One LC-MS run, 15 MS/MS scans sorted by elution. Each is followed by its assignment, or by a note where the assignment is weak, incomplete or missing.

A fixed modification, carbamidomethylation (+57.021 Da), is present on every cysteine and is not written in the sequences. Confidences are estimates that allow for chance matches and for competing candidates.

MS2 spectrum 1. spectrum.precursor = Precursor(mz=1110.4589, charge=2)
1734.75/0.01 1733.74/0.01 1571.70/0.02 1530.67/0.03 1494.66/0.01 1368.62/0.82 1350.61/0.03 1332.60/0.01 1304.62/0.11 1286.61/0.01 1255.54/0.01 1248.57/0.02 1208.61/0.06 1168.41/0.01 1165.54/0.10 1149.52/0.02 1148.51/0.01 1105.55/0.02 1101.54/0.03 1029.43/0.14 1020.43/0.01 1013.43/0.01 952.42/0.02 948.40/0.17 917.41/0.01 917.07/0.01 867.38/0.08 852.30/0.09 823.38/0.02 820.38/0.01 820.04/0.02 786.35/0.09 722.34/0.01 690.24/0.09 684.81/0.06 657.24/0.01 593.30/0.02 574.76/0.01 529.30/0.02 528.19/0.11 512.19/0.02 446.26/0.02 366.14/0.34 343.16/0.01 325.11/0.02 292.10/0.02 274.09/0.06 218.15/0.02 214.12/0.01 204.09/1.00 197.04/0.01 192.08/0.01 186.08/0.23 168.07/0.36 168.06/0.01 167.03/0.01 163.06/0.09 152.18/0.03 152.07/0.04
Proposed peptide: VNETEM(ox)DIAK, glycosylated (about 1054 Da of glycan, composition uncertain)
Probability: 90%
Interpreted peaks:
ox HexNAc: 204.09
Y1: 1368.62
ox HexNAc-2H2O: 168.07
ox HexHexNAc: 366.14
ox HexNAc-H2O: 186.08
b8: 948.40
Y5^2: 1029.43
ox Hex2HexNAc: 528.19
Y0: 1165.54
Y2^2: 786.35
Y3^2: 867.38
Y1^2: 684.81
y2: 218.15
Y2: 1571.70
y4: 446.26
y8: 952.42
y5: 593.30
y5-CH4SO: 529.30
y7: 823.38
Y3 isotope: 1734.75
y6: 722.34
b3: 343.16
b2: 214.12
Y3: 1733.74

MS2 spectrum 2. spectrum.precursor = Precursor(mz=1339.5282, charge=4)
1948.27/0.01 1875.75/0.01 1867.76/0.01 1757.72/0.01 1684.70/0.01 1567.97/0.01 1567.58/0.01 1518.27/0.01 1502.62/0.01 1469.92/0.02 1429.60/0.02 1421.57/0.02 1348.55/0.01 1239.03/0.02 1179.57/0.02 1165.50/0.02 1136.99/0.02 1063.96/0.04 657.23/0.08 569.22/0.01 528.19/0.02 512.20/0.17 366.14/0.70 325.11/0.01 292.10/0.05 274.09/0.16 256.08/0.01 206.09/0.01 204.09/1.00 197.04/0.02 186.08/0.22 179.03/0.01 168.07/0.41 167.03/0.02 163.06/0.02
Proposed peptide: unassigned

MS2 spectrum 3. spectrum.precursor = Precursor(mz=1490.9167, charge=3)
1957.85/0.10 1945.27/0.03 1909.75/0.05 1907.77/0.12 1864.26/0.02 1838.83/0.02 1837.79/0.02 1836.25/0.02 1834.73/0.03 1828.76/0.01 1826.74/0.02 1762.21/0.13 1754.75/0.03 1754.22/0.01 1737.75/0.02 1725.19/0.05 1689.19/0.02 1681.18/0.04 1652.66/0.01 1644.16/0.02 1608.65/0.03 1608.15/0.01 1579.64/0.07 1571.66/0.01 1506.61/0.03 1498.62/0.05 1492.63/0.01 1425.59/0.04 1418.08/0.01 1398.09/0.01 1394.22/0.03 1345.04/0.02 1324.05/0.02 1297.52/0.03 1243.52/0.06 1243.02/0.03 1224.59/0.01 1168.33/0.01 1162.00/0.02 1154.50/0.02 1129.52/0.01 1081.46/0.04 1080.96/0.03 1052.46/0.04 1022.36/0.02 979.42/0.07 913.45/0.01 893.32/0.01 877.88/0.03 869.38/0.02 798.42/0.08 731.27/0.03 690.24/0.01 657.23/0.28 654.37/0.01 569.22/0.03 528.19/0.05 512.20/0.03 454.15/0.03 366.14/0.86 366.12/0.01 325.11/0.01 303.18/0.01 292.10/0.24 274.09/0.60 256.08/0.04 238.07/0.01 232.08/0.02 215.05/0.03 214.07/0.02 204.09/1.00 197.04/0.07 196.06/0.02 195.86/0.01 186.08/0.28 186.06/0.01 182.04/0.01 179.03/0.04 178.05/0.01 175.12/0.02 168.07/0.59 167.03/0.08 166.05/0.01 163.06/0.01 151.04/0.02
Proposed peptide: GYYN(HexNAc5Hex6Fuc1NeuAc2)QSEDGSHTLQR
Probability: 90%
Mass error: +0.0 ppm; Cleavages seen: 6 of 14
Interpreted peaks:
ox HexNAc: 204.09
ox HexHexNAc: 366.14
ox NeuAc-H2O: 274.09
ox HexNAc-2H2O: 168.07
ox HexHexNAcNeuAc: 657.23
ox HexNAc-H2O: 186.08
ox NeuAc: 292.10
Y1: 1957.85
y7: 798.42
Y1^2: 979.42
Y4^2 isotope: 1243.52
ox Hex2HexNAc: 528.19
Y2^2 isotope: 1081.46
Y1+Fuc^2: 1052.46
ox HexHexNAcFuc: 512.20
Y0^2: 877.88
Y4^2: 1243.02
Y2^2: 1080.96
Y3^2: 1162.00
Y5^2: 1324.05
y1: 175.12
y10: 1129.52
y8: 913.45
y2: 303.18
y5: 654.37

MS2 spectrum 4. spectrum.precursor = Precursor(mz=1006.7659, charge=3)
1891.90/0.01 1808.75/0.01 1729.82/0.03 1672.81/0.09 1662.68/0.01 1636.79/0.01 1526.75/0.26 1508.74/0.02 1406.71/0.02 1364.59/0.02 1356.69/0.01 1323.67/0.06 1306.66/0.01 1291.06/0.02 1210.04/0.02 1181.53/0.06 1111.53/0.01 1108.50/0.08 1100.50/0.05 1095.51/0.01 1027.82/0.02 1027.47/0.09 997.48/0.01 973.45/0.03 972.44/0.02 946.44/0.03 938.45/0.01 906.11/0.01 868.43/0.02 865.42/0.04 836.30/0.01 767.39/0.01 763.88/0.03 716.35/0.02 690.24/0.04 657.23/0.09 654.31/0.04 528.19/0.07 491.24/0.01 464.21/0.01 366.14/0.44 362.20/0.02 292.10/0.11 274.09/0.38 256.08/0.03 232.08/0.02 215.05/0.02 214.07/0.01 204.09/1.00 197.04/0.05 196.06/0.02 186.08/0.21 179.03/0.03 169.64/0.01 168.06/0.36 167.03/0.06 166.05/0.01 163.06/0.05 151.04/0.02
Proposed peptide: IVN(HexNAc3Hex4Fuc1NeuAc1)ETLYENTK
Probability: 90%
Mass error: +0.4 ppm; Cleavages seen: 7 of 10
Interpreted peaks:
ox HexNAc: 204.09
ox HexHexNAc: 366.14
ox NeuAc-H2O: 274.09
ox HexNAc-2H2O: 168.06
Y1: 1526.75
ox HexNAc-H2O: 186.08
ox NeuAc: 292.10
Y1+Fuc: 1672.81
ox HexHexNAcNeuAc: 657.23
Y4^2: 1027.47
Y5^2: 1108.50
ox Hex2HexNAc: 528.19
Y0: 1323.67
y5: 654.31
Y2^2: 865.42
Y1^2: 763.88
Y3^2: 946.44
Y2: 1729.82
y7: 868.43
y3: 362.20
y4: 491.24
y9: 1111.53
Y2+Fuc^2: 938.45
y8: 997.48
y6: 767.39
Y3: 1891.90

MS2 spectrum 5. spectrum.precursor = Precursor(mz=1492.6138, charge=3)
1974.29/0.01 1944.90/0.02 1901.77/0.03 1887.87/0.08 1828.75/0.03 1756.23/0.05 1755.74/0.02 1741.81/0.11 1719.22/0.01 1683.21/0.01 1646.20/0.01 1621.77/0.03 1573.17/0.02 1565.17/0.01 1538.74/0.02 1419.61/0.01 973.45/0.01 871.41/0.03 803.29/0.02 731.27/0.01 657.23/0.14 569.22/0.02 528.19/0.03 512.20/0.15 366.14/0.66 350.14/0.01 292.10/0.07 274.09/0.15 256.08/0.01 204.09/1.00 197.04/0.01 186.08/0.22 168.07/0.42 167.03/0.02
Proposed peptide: no reliable match

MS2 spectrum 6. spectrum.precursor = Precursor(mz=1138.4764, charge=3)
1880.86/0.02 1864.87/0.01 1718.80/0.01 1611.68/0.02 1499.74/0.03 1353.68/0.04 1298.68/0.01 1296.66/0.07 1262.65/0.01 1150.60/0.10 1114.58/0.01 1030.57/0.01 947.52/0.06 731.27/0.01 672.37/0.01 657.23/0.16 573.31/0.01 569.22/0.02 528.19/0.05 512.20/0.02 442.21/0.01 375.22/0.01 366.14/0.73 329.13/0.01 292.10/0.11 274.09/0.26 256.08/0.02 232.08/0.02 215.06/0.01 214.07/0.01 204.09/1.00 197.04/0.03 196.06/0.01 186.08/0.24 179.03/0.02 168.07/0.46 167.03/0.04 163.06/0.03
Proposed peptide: N(HexNAc6Hex5Fuc1NeuAc1)MTLLVEK
Probability: 90%
Mass error: -0.6 ppm; Cleavages seen: 2 of 7
Interpreted peaks:
ox HexNAc: 204.09
ox HexHexNAc: 366.14
ox HexNAc-2H2O: 168.07
ox NeuAc-H2O: 274.09
ox HexNAc-H2O: 186.08
ox HexHexNAcNeuAc: 657.23
ox NeuAc: 292.10
Y1: 1150.60
Y1+Fuc: 1296.66
Y0: 947.52
ox Hex2HexNAc: 528.19
Y2: 1353.68
Y2+Fuc: 1499.74
ox HexHexNAcFuc: 512.20
b3-H2O: 329.13
y3: 375.22
b4-H2O: 442.21
b6: 672.37
b5: 573.31

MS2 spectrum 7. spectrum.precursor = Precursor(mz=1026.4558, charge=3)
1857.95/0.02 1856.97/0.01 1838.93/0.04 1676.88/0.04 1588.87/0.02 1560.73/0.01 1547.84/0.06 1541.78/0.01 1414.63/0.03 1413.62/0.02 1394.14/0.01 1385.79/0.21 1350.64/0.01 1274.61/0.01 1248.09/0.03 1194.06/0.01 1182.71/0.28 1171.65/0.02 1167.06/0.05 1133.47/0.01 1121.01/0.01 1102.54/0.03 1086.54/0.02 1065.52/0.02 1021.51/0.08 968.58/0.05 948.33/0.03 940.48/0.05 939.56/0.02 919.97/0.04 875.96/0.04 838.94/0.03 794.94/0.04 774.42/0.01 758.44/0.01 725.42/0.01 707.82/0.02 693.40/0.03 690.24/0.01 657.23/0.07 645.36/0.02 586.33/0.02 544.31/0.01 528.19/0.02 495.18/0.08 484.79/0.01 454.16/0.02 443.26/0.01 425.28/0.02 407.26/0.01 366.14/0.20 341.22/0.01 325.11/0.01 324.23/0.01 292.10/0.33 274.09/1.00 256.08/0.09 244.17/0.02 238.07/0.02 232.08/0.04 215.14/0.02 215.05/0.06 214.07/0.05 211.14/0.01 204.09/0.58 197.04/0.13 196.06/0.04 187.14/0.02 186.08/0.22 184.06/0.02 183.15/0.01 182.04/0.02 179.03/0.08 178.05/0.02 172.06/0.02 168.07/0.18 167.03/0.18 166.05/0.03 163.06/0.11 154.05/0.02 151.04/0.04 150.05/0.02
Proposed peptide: TLPILTTQAPK + O-linked sugar of composition HexNAc2Hex2NeuAc4 (+1894.646 Da) (site open)
Probability: 90%
Interpreted peaks:
ox NeuAc-H2O: 274.09
ox HexNAc: 204.09
ox NeuAc: 292.10
Y0: 1182.71
ox HexNAc-H2O: 186.08
Y1: 1385.79
ox HexHexNAc: 366.14
ox HexNAc-2H2O: 168.07
ox HexHexNAcNeuAc: 657.23
y9: 968.58
Y1^2: 693.40
ox Hex2HexNAc: 528.19
a2: 187.14
y6: 645.36
y2: 244.17
b9: 939.56
b2: 215.14
b4: 425.28
int LPI: 324.23
y9^2: 484.79
int LP: 211.14
b4-H2O: 407.26
y7: 758.44
y4: 443.26
int LP-CO: 183.15
y5: 544.31

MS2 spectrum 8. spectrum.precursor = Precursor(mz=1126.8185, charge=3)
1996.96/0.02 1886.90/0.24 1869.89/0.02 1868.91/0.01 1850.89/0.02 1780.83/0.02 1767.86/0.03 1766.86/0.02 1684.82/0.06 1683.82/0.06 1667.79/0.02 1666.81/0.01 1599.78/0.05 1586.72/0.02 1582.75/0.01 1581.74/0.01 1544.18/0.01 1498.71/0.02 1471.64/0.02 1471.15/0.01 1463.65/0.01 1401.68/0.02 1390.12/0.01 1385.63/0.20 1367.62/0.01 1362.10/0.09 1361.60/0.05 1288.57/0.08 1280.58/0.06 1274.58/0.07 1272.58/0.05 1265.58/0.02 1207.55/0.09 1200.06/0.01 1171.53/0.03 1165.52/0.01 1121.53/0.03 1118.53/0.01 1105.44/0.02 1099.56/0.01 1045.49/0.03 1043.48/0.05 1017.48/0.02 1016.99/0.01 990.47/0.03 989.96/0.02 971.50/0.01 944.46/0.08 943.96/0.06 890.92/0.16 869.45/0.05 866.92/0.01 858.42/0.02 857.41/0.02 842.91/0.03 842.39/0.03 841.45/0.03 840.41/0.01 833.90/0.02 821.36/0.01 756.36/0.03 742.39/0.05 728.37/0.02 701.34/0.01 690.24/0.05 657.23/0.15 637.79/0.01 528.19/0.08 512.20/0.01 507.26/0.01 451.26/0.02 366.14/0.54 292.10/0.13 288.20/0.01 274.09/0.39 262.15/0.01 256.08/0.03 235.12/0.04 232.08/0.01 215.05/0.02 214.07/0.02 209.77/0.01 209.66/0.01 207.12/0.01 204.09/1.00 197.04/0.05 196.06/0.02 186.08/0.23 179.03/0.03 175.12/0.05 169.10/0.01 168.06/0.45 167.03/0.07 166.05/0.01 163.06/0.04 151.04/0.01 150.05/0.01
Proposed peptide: LAN(HexNAc3Hex4Fuc1NeuAc1)LTQGEDQYYLR
Probability: 90%
Mass error: +1.3 ppm; Cleavages seen: 8 of 13
Interpreted peaks:
ox HexNAc: 204.09
ox HexHexNAc: 366.14
ox HexNAc-2H2O: 168.06
ox NeuAc-H2O: 274.09
Y1: 1886.90
ox HexNAc-H2O: 186.08
ox HexHexNAcNeuAc: 657.23
ox NeuAc: 292.10
Y4^2: 1207.55
ox Hex2HexNAc: 528.19
Y5^2: 1288.57
Y1^2 isotope: 944.46
Y0 isotope: 1684.82
Y1^2: 943.96
Y0: 1683.82
y5: 742.39
y8: 1043.48
y1: 175.12
y10: 1272.58
Y2^2: 1045.49
y9: 1171.53
Y1+Fuc^2 isotope: 1017.48
y6: 857.41
y3: 451.26
Y1+Fuc^2: 1016.99
Y2+Fuc^2: 1118.53
y2: 288.20
ox HexHexNAcFuc: 512.20

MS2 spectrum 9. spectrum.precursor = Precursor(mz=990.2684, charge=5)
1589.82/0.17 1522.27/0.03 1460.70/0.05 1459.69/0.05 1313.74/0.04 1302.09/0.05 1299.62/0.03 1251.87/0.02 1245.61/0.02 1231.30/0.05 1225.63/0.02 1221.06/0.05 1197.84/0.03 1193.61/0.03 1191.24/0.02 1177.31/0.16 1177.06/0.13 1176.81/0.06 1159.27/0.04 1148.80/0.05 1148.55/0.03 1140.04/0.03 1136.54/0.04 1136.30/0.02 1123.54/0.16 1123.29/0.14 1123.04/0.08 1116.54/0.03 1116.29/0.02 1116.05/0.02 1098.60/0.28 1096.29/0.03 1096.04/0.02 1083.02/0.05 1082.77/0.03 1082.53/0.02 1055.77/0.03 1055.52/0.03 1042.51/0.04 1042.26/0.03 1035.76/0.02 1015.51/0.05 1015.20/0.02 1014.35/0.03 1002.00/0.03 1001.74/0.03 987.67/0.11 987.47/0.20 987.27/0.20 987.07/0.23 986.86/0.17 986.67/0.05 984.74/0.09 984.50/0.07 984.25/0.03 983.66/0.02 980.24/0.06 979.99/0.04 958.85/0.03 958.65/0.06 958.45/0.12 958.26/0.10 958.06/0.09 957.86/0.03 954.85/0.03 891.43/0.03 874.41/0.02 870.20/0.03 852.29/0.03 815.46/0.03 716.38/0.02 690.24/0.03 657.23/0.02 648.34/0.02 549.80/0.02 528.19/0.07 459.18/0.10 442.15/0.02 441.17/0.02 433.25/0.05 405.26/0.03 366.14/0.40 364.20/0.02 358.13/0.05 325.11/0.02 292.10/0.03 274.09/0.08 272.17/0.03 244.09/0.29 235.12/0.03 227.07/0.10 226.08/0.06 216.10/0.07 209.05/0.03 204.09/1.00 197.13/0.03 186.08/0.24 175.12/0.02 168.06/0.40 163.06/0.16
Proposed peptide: DQNTPVVHPPPTPGSCGHGGVVNISKPSVVQLNWR carrying about 1216 Da of N-glycan of unsettled composition
Probability: 90%
Interpreted peaks:
ox HexNAc: 204.09
ox HexHexNAc: 366.14
ox HexNAc-2H2O: 168.06
b2: 244.09
y9: 1098.60
ox HexNAc-H2O: 186.08
b4: 459.18
b2-NH3: 227.07
Y1^4 2nd isotope: 984.74
Y1^4 isotope: 984.50
ox Hex2HexNAc: 528.19
a2: 216.10
b2-H2O: 226.08
b3: 358.13
int PVVH: 433.25
y11: 1313.74
y6: 815.46
Y4^4 2nd isotope: 1116.54
Y1^4: 984.25
int PV: 197.13
b8: 891.43
int HP: 235.12
Y4^4 isotope: 1116.29
y1: 175.12
y5: 716.38
y9^2: 549.80
b4-H2O: 441.17
Y4^4: 1116.05
b4-NH3: 442.15
b8-NH3: 874.41

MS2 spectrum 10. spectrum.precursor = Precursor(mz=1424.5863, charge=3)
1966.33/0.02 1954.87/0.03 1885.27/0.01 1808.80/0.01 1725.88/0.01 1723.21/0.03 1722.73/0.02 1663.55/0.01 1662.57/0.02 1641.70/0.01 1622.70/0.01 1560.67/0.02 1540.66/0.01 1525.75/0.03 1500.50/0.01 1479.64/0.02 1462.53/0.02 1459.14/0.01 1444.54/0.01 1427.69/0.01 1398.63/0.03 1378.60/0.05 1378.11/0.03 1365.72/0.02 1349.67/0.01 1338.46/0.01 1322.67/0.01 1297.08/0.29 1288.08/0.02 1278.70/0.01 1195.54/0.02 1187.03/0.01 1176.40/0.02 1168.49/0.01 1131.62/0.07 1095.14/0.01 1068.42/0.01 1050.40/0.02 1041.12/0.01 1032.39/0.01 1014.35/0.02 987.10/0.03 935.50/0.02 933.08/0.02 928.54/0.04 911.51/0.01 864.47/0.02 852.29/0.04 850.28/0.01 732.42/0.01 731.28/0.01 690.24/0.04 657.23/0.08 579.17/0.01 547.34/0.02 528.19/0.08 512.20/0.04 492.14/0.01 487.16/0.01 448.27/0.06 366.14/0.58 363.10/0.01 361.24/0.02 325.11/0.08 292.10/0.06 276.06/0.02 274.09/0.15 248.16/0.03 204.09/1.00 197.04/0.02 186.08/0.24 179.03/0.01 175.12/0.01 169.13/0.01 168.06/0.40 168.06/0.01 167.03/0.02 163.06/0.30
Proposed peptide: TDCDSSTTSLCSFPVANVSLTK, glycosylated (about 1882 Da of glycan, composition uncertain)
Probability: 90%
Interpreted peaks:
ox HexNAc: 204.09
ox HexHexNAc: 366.14
ox HexNAc-2H2O: 168.06
Y1^2: 1297.08
ox HexNAc-H2O: 186.08
ox NeuAc-H2O: 274.09
ox Hex2HexNAc: 528.19
ox HexHexNAcNeuAc: 657.23
y4: 448.27
ox NeuAc: 292.10
ox HexHexNAcFuc: 512.20
y9: 928.54
Y2^2: 1398.63
y2: 248.16
Y0^2: 1195.54
Y3^2: 1479.64
b13: 1462.53
y5: 547.34
int DC: 276.06
b10-H2O: 1050.40
Y4^2: 1560.67
y3: 361.24
b13-H2O: 1444.54
int CDS: 363.10
b10: 1068.42
b5: 579.17
b4: 492.14
Y5^2: 1641.70
y9-NH3: 911.51
b8-H2O: 850.28
y12: 1322.67
y7: 732.42

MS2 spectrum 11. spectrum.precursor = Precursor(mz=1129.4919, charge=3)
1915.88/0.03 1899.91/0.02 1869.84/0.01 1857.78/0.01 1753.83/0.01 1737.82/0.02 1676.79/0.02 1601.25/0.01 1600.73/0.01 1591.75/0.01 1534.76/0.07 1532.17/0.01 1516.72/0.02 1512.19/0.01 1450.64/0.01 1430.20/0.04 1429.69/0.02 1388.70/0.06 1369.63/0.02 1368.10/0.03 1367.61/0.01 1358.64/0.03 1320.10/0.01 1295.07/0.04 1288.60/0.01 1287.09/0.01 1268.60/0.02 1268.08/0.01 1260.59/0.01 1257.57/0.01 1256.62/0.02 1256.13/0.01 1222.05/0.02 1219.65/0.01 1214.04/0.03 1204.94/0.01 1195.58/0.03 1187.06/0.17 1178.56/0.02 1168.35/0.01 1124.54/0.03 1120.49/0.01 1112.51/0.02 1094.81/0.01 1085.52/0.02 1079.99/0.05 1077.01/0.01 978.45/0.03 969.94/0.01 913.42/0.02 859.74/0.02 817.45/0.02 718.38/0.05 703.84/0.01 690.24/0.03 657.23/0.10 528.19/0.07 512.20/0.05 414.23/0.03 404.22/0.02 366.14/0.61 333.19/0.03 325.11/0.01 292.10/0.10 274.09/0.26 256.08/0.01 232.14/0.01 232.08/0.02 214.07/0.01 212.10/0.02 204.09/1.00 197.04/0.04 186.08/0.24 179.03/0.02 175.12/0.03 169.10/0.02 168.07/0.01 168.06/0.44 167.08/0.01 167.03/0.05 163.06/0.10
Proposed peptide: ITPNNNGTYACFVSNLATGR plus an N-glycan near 1216 Da; its composition is open
Probability: 90%
Interpreted peaks:
ox HexNAc: 204.09
ox HexHexNAc: 366.14
ox HexNAc-2H2O: 168.06
ox HexNAc-H2O: 186.08
Y1^2: 1187.06
ox Hex2HexNAc: 528.19
y7: 718.38
y12: 1358.64
y10: 1124.54
y11: 1195.58
y3: 333.19
y1: 175.12
int VSNL: 414.23
y18^2: 978.45
y14: 1516.72
int PN: 212.10
y4: 404.22
Y3^3: 913.42
y8: 817.45
y11-NH3: 1178.56
Y0^2: 1085.52
Y3^2: 1369.63
y2: 232.14
Y2^2: 1288.60
y18-NH3^2: 969.94
Y4^2: 1450.64

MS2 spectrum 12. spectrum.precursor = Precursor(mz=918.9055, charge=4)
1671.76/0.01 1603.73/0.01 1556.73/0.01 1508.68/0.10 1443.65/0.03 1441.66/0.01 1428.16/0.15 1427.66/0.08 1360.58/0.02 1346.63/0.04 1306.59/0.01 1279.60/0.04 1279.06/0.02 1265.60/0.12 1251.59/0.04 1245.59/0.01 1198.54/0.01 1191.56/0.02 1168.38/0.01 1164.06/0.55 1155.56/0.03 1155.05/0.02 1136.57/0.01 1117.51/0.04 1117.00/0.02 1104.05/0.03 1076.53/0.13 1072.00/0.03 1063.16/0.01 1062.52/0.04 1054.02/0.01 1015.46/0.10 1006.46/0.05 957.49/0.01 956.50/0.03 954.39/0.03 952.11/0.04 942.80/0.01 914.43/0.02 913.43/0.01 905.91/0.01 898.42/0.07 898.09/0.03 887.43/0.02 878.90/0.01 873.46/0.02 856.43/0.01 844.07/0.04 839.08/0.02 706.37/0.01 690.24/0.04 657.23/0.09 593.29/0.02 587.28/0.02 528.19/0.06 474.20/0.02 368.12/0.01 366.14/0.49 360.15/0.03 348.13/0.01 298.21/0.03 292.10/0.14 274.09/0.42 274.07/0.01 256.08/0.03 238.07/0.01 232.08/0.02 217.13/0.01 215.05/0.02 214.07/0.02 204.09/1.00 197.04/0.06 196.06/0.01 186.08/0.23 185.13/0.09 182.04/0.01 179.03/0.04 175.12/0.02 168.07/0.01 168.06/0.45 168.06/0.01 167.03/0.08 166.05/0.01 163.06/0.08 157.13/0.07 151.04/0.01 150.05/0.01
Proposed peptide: ALLPFDNLHDDPCLLTN(HexNAc3Hex4NeuAc1)R
Probability: 90%
Mass error: +0.3 ppm; Cleavages seen: 6 of 17
Interpreted peaks:
ox HexNAc: 204.09
Y1^2: 1164.06
ox HexHexNAc: 366.14
ox HexNAc-2H2O: 168.06
ox NeuAc-H2O: 274.09
ox HexNAc-H2O: 186.08
Y4^2 isotope: 1428.16
ox NeuAc: 292.10
Y2^2: 1265.60
b13: 1508.68
b2: 185.13
ox HexHexNAcNeuAc: 657.23
Y4^2: 1427.66
Y3^3 isotope: 898.42
a2: 157.13
ox Hex2HexNAc: 528.19
Y4^3: 952.11
Y2^3: 844.07
Y3^2: 1346.63
Y0^2: 1062.52
b11: 1251.59
b3: 298.21
Y3^3: 898.09
int PFD: 360.15
y1: 175.12
int PFDNL: 587.28
int PFDN: 474.20
y7: 873.46
y7-NH3: 856.43
int HDD: 368.12
b10: 1136.57

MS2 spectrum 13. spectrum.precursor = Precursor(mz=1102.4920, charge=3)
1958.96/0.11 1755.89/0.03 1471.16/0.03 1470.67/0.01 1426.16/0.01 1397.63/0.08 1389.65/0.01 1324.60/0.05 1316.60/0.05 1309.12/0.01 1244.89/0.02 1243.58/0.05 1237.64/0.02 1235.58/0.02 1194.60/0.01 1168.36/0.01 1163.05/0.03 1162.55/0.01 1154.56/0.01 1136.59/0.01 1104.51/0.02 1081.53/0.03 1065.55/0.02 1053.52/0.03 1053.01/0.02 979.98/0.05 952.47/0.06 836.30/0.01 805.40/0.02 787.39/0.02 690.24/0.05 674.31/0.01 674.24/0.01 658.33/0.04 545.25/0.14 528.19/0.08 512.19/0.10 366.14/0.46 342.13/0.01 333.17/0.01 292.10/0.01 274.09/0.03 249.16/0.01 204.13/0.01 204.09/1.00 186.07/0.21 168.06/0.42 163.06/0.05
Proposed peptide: YLGNATAIFFLPDEGK carrying about 1550 Da of N-glycan of unsettled composition
Probability: 90%
Interpreted peaks:
ox HexNAc: 204.09
ox HexHexNAc: 366.14
ox HexNAc-2H2O: 168.06
ox HexNAc-H2O: 186.07
y5: 545.25
Y1: 1958.96
ox HexHexNAcFuc: 512.19
ox Hex2HexNAc: 528.19
y8: 952.47
Y5^2: 1324.60
Y4^2: 1243.58
Y1^2: 979.98
y6: 658.33
Y0: 1755.89
Y1+Fuc^2 isotope: 1053.52
b10-NH3: 1081.53
Y3^2 isotope: 1163.05
y7: 805.40
y9: 1065.55
Y1+Fuc^2: 1053.01
y11: 1237.64
b8-NH3: 787.39
Y3^2: 1162.55
y3: 333.17
y10: 1136.59
b7-NH3: 674.31
y2: 204.13
a2: 249.16
Y2+Fuc^2: 1154.56
b11-NH3: 1194.60
int PDE: 342.13

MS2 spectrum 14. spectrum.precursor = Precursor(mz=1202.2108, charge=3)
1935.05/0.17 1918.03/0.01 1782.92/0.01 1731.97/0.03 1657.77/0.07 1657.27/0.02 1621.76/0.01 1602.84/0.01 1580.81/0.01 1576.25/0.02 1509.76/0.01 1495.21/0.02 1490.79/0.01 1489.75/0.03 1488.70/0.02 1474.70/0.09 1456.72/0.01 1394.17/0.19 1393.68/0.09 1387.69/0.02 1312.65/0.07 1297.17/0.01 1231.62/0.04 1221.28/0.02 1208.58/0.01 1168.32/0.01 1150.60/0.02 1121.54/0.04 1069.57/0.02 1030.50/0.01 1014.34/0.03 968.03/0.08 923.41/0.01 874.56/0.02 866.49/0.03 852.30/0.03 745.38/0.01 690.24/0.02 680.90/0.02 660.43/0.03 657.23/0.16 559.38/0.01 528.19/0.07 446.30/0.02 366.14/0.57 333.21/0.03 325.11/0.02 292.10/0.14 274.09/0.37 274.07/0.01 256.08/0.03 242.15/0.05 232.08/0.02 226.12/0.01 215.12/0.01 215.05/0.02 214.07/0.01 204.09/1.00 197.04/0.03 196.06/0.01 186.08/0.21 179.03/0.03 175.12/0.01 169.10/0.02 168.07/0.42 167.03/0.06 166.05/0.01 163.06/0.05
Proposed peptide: LQLSNGN(HexNAc3Hex6NeuAc1)MTLTLLSVK
Probability: 90%
Mass error: +0.0 ppm; Cleavages seen: 6 of 15
Interpreted peaks:
ox HexNAc: 204.09
ox HexHexNAc: 366.14
ox HexNAc-2H2O: 168.07
ox NeuAc-H2O: 274.09
ox HexNAc-H2O: 186.08
Y1: 1935.05
ox HexHexNAcNeuAc: 657.23
ox NeuAc: 292.10
Y1^2: 968.03
Y5^2: 1312.65
ox Hex2HexNAc: 528.19
b2: 242.15
Y4^2: 1231.62
Y0: 1731.97
Y0^2: 866.49
y3: 333.21
y6: 660.43
y4: 446.30
Y2^2: 1069.57
Y3^2: 1150.60
y8: 874.56
y5: 559.38

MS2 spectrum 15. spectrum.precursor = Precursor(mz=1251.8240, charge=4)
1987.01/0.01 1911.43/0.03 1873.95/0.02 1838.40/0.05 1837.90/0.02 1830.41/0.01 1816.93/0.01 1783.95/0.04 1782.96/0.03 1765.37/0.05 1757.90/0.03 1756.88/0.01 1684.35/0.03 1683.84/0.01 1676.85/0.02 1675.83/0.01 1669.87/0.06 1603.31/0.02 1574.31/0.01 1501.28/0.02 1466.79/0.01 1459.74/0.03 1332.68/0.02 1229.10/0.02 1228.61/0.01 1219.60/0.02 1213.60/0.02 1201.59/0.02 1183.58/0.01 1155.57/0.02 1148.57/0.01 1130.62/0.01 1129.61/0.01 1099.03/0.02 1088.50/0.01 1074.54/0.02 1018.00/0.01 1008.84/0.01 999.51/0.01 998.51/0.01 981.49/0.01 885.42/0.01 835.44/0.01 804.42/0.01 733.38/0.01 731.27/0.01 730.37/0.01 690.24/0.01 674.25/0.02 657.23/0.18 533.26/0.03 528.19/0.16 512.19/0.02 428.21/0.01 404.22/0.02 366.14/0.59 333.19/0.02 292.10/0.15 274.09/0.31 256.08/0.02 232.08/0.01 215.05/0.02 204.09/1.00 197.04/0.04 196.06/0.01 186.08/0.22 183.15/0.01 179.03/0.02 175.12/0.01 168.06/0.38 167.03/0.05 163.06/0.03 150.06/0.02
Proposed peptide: EANLTSSVTILPLPLQNATVEAGTR, glycosylated (about 2409 Da of glycan, composition uncertain)
Probability: 90%
Interpreted peaks:
ox HexNAc: 204.09
ox HexHexNAc: 366.14
ox HexNAc-2H2O: 168.06
ox NeuAc-H2O: 274.09
ox HexNAc-H2O: 186.08
ox HexHexNAcNeuAc: 657.23
ox Hex2HexNAc: 528.19
ox NeuAc: 292.10
y5: 533.26
ox HexHexNAcFuc: 512.19
y3: 333.19
Y2^2: 1501.28
y4: 404.22
y14: 1466.79
y1: 175.12
y8: 804.42
b10-H2O isotope: 999.51
b10-H2O: 998.51
b9-H2O: 885.42
b11 isotope: 1130.62
y7: 733.38
Y2+Fuc^2: 1574.31
b11: 1129.61
b4: 428.21

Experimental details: Digest: trypsin. Ion dissociation was performed by HCD.